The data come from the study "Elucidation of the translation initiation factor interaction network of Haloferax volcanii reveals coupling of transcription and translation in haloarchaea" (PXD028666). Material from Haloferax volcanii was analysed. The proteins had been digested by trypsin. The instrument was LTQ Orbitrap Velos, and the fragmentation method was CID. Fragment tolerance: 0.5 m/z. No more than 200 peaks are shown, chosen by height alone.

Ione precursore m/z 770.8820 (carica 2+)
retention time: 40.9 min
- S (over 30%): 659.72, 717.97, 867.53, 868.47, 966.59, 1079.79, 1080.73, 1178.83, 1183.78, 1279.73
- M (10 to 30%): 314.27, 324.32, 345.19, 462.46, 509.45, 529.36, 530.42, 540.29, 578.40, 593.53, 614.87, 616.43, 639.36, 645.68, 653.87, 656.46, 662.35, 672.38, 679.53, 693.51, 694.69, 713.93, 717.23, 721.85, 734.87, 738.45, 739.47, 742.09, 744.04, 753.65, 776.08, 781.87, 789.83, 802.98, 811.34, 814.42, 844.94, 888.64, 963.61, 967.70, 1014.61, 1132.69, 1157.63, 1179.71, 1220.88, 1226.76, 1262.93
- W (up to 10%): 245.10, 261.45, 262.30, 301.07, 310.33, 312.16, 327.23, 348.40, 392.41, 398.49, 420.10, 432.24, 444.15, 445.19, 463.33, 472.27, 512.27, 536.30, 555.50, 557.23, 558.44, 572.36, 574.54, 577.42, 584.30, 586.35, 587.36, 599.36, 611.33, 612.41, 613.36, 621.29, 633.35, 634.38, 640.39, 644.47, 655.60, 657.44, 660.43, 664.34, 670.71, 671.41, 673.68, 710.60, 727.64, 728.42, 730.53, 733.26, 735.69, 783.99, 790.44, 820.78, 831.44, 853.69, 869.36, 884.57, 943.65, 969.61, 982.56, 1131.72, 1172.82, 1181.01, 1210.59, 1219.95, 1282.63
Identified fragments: 392.41 (y4) | 578.40 (y6) | 679.53 (y7) | 867.53 (y9) | 966.59 (y10) | 1079.79 (y11) | 1178.83 (y12) | 1279.73 (y13) | 262.30 (b2) | 462.46 (b4) | 963.61 (b9) | 245.10 (b2-17) | 345.19 (b3-18) | 444.15 (b4-18) | 445.19 (b4-17) | 656.46 (b6-18) | 1131.72 (b11-18) | 1132.69 (b11-17) | 868.47 (y9 13C) | 967.70 (y10 13C) | 1080.73 (y11 13C) | 1179.71 (y12 13C)
Best hit: M[Oxidation]NTVLVTSTGESTGK [99%]
Modifications: oxidation on M1; Theoretical neutral mass: 1539.7450 Da; Matched intensity: 35%; Protein: AAA family ATPase (FQA18_00705, A0A558GFI9); Location: 1-15; Protein's organism: Haloferax volcanii; Measured neutral mass: 1539.749 Da